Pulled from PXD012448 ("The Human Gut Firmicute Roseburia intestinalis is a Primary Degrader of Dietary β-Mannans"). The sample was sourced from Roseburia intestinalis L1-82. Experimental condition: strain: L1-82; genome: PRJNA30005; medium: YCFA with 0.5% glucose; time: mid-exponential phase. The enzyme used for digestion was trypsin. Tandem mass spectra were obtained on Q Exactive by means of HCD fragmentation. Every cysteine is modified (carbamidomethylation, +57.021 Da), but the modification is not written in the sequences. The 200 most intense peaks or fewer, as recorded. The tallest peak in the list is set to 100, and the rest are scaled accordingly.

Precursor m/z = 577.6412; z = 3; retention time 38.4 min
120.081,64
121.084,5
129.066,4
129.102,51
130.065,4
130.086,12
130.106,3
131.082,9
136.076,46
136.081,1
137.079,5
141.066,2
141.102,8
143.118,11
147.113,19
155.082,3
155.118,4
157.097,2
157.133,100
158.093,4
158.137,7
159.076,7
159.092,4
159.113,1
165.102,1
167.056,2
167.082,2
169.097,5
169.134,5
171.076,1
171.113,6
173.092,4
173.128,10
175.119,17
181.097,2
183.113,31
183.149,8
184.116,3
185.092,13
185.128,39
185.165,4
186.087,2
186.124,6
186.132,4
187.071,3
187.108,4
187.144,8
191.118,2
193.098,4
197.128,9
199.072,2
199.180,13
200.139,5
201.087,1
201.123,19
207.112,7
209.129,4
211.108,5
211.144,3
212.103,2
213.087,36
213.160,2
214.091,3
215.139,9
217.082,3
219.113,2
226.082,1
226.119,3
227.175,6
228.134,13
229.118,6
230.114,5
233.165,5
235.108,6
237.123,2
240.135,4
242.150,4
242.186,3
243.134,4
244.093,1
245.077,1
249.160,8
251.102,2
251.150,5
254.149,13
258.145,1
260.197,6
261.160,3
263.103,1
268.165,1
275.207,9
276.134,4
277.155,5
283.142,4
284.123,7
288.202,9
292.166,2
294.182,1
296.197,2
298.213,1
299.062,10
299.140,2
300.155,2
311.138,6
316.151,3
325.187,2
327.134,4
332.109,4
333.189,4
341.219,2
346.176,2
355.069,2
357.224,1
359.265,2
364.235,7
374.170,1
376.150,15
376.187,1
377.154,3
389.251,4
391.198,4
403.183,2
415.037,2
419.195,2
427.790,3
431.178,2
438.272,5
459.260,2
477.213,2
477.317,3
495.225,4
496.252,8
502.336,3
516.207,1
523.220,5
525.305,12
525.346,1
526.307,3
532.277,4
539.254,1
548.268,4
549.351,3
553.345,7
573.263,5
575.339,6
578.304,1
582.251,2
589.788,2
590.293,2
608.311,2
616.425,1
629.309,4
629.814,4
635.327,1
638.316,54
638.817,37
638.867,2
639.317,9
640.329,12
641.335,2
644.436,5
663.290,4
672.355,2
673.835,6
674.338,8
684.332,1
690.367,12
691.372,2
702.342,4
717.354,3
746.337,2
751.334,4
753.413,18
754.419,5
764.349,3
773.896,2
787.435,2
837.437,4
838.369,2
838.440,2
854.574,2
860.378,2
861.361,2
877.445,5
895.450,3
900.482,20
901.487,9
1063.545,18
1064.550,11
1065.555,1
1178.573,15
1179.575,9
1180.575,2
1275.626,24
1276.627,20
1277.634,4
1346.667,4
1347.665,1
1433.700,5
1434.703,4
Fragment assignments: 120.081 [Imm-F], 121.084 [Imm-F M+1], 129.102 [y1-H2O], 130.086 [y1-NH3], 130.106 [y1-H2O M+1], 131.082 [int SA-CO], 136.076 [Imm-Y], 137.079 [Imm-Y M+1], 141.066 [int SA-H2O], 141.102 [int AP-CO], 147.113 [y1], 157.133 [a2], 158.137 [a2 M+1], 159.076 [int SA], 169.097 [int AP], 173.128 [int IS-CO], 183.113 [int IS-H2O], 184.116 [int IS-H2O M+1], 185.092 [int PD-CO], 185.128 [b2], 199.180 [int II-CO], 201.123 [int IS], 213.087 [int PD], 214.091 [int PD M+1], 227.175 [int II], 229.118 [int LD], 233.165 [int FL-CO], 251.102 [int SY], 254.149 [y4-H2O^2], 261.160 [int FL], 275.207 [y2], 283.142 [int YF-CO], 284.123 [int APD], 292.166 [int YK], 298.213 [b3], 311.138 [int YF], 316.151 [int LDS], 376.150 [int PDY], 376.187 [int FLD], 377.154 [int PDY M+1], 438.272 [y3], 523.220 [int PDYF], 525.305 [y4], 526.307 [y4 M+1], 532.277 [y8^2], 539.254 [int DYFL], 589.788 [y9^2], 590.293 [y9^2 M+1], 629.309 [y10-H2O^2], 629.814 [y10-H2O^2 M+1], 638.316 [y10^2], 638.817 [y10^2 M+1], 639.317 [y10^2 M+2], 640.329 [y5], 641.335 [y5 M+1], 673.835 [y11^2], 674.338 [y11^2 M+1], 717.354 [y12^2], 751.334 [int PDYFLD], 753.413 [y6], 754.419 [y6 M+1], 773.896 [y13^2], 900.482 [y7], 901.487 [y7 M+1], 1063.545 [y8], 1064.550 [y8 M+1], 1065.555 [y8 M+2], 1178.573 [y9], 1179.575 [y9 M+1], 1180.575 [y9 M+2], 1275.626 [y10], 1276.627 [y10 M+1], 1277.634 [y10 M+2], 1346.667 [y11], 1347.665 [y11 M+1], 1433.700 [y12], 1434.703 [y12 M+1]
Assignment: AIISAPDYFLDSYKK
Match probability: 0.99
Elemental formula: C82H123N17O24 | Mass error: +5.2 ppm | Share of listed intensity explained: 68% | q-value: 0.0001 | Source protein: Response regulator (RIL182_00355, C7GFW2) | Protein positions: 212-226 | Protein's organism: Roseburia intestinalis